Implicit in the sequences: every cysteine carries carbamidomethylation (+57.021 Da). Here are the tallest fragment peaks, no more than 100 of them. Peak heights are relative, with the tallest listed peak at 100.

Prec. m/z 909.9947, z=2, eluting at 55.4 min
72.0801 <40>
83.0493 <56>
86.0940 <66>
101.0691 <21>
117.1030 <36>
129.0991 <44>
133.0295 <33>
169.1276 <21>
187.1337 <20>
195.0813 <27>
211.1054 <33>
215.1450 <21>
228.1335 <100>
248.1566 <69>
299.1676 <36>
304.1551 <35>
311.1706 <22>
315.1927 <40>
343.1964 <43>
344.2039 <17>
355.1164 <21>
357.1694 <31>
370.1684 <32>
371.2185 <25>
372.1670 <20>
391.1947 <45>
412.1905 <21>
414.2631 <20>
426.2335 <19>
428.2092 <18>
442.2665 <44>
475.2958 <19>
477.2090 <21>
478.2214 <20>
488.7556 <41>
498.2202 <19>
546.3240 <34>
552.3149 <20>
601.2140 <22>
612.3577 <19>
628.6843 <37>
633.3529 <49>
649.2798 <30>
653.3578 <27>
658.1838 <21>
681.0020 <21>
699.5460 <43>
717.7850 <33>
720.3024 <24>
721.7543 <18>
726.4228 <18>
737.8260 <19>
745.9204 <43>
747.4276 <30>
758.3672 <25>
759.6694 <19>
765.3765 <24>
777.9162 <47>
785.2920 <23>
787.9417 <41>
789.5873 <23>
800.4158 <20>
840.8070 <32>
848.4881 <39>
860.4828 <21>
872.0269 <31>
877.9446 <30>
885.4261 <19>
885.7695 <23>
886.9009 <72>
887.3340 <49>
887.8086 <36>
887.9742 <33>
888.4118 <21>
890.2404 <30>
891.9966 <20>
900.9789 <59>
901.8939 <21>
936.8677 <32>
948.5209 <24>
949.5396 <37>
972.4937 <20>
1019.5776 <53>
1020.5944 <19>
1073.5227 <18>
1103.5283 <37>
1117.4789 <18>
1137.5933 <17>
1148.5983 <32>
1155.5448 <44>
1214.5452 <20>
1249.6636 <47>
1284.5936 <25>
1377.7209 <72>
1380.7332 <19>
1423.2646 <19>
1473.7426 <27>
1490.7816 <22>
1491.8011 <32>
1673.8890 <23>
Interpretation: VQTLQTEATTLSAQVTK
Match confidence: 99%
Not ruled out: none close
Chemical formula: C77H135N21O29
Calculated monoisotopic mass: 1817.9735 Da
Error: +0.8 ppm
Backbone bonds with an ion: 12 of 16
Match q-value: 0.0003
Source protein: Putative transcription factor PosF21 (L484_019401, W9SFG5)
Location: 407-423
Measured neutral mass: 1817.975 Da
Order taken from the database: V1-Q2, T10-L11, Q14-V15, T16-K17
Explained peaks: 72.0801 [immonium V], 86.0940 [immonium L/I], 211.1054 [b2-NH3], 228.1335 [b2], 248.1566 [y2], 311.1706 [b3-H2O], 343.1964 [QTL internal], 442.2665 [b4], 475.2958 [y4], 546.3240 [y5], 552.3149 [b5-H2O], 633.3529 [y6], 653.3578 [b6-H2O], 745.9204 [y14 2+], 800.4158 [b7], 900.9789 [parent-H2O 2+], 948.5209 [y9], 972.4937 [b9], 1019.5776 [y10], 1148.5983 [y11], 1249.6636 [y12], 1377.7209 [y13], 1490.7816 [y14]

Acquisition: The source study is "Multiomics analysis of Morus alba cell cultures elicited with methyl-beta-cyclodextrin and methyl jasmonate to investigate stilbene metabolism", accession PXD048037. Biological source: Morus alba. Lyophilized cells washed, phenol protein extraction, methanol/ammonium acetate precipitation, trypsin digestion, C18 cleanup; Agilent 1290 UHPLC with AdvanceBio Peptide mapping column, 3-40% ACN gradient, 6550 iFunnel Q-TOF, Auto MS/MS top 20, label-free. Sample details: material: suspension culture cells; extract: total protein, phenol extraction, tryptic digest. The enzyme used for digestion was trypsin. Precursors were fragmented using CID; instrument: 6550 iFunnel Q-TOF LC/MS.